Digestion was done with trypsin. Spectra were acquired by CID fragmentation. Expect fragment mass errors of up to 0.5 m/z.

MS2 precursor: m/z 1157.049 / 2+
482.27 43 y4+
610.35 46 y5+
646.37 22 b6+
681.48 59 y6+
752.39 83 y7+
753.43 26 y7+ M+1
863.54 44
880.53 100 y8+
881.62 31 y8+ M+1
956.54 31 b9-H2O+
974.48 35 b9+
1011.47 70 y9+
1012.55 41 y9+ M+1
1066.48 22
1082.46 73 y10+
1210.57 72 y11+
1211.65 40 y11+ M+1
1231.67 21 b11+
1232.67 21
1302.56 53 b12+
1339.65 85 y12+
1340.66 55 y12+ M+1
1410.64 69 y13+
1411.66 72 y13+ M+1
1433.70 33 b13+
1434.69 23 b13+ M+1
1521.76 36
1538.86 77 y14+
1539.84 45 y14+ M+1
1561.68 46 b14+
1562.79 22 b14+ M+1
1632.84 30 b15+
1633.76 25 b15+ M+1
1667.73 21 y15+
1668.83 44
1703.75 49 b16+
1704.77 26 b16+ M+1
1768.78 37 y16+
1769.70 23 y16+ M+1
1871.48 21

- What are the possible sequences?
  IQMATTEQAEQAMQAAQTAYK
Confidence: 99%

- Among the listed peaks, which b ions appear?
  b6, b9, b11, b12, b13, b14, b15 and b16.

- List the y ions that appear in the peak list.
  y4, y5, y6, y7, y8, y9, y10, y11, y12, y13, y14, y15 and y16.

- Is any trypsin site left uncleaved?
  There are none.

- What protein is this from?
  L-glutamate gamma-semialdehyde dehydrogenase (B9G79_12515, A0A1Z3NA48, Bdellovibrio bacteriovorus), residues 525 to 545.